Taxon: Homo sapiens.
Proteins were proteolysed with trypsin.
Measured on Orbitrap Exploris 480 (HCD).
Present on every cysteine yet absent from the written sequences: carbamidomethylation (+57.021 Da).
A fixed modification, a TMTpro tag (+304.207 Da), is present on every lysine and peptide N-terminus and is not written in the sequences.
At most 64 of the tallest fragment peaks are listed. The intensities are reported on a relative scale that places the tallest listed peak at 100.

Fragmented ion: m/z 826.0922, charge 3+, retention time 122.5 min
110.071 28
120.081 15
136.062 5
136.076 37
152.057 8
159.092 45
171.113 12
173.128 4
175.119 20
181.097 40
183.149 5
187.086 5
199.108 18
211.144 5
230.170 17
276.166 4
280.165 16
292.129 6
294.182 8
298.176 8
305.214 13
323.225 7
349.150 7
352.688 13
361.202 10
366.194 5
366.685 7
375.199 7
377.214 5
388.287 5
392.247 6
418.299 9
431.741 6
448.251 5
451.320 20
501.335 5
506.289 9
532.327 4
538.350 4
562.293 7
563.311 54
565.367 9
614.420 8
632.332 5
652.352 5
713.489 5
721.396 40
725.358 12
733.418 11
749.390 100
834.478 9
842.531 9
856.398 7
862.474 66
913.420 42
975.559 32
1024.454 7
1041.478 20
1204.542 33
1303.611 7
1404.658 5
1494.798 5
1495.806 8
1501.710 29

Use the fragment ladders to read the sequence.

With a charge of 3+, the precursor at m/z 826.0922 amounts to 2475.255 Da as a neutral molecule.

Series: y; read from: C-terminus; start: water plus a proton (19.018):
y1 175.119: +156.101 = R
y2 276.166: +101.047 = T
y3 377.214: +101.048 = T
y4 448.251: +71.037 = A
y5 562.293: +114.042 = N
y6 725.358: +163.065 = Y
y7 856.398: +131.040 = M
y8 913.420: +57.022 = G
y9 1041.478: +128.058 = Q
y10 1204.542: +163.064 = Y
y11 1303.611: +99.069 = V
y12 1404.658: +101.047 = T
y13 1501.710: +97.052 = P
From the last y ion to the intact peptide (MH+): 974.55 = an unresolved gap

b ladder, read from the N-terminal end, beginning with a proton (1.007):
b1 392.247: +391.240 = S with the terminal +304.21
b2 506.289: +114.042 = N
b3 563.311: +57.022 = G
b4 749.390: +186.079 = W
b5 862.474: +113.084 = L/I
b6 975.559: +113.085 = L/I

The assignment is SNGWILPTVYQGMYNATTR, and calculation gives its mass as 2475.254 Da. These steps cannot tell L from I.

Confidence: almost certain
Marked peaks: y1 175.12 | y2 276.17 | y3 377.21 | y4 448.25 | y5 562.29 | y6 725.36 | y7 856.40 | y8 913.42 | y9 1041.48 | y10 1204.54 | y11 1303.61 | y12 1404.66 | y13 1501.71 | b1 392.25 | b2 506.29 | b3 563.31 | b4 749.39 | b5 862.47 | b6 975.56 | y9-NH3 1024.45 | a4 721.40 | a5 834.48 | int(PT-CO) 171.11 | int(PT-H2O) 181.10 | int(LP-CO) 183.15 | int(PT) 199.11 | int(LP) 211.14 | int(PTV-H2O) 280.17 | int(YQ) 292.13 | int(PTV) 298.18 | int(YQG) 349.15 | immonium Y 136.08 | immonium W 159.09 | tag ion 305.21